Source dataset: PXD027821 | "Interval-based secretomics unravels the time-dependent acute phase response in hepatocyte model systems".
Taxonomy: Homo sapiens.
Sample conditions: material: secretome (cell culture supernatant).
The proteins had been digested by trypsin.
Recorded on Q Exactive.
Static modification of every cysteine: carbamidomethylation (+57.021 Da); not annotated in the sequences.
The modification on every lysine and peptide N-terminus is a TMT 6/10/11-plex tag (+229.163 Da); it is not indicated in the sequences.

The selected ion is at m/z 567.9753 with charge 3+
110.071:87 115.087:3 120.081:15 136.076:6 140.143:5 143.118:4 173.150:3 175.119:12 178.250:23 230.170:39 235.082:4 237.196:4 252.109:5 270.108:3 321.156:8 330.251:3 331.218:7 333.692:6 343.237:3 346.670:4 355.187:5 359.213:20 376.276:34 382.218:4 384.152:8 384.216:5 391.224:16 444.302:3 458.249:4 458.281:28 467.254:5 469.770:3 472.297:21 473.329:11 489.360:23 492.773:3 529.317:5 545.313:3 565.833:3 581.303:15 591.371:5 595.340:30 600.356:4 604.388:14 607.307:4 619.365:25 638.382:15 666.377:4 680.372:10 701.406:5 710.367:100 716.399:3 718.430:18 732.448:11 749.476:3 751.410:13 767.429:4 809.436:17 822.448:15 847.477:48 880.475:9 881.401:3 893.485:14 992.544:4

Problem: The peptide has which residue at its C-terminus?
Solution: Arginine, symbol R.

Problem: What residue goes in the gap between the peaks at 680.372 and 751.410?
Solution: The observed gap, 71.038, agrees with the residue mass of alanine (A), 71.037.

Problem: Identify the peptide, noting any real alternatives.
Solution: LDHDVAAAVSGVYR (99%)

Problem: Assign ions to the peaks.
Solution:
mz,ion
110.071,imm. H
136.076,imm. Y
175.119,y1
230.170,whole tag
321.156,y2-NH3
458.281,b2
467.254,b7-H2O++
581.303,y5
595.340,b3
680.372,y6
710.367,b4
751.410,y7
809.436,b5
822.448,y8
880.475,b6
893.485,y9
992.544,y10